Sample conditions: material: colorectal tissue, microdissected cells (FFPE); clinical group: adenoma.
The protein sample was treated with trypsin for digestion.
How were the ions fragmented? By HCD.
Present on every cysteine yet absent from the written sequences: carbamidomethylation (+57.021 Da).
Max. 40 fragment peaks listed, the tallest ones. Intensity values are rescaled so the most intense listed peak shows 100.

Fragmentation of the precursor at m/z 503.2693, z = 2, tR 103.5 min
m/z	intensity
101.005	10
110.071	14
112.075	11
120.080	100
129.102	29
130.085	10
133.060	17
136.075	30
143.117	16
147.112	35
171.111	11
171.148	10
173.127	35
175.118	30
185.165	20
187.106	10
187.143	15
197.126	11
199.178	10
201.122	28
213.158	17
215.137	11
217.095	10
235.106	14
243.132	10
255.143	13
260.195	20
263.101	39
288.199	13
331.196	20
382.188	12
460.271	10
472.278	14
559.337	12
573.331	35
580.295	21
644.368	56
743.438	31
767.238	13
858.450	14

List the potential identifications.
FDVATSLPR (very high, 99%)

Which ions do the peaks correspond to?
120.080 immonium F; 175.118 y1+; 235.106 a2+; 255.143 y2-NH3+; 263.101 b2+; 573.331 y5+; 644.368 y6+; 743.438 y7+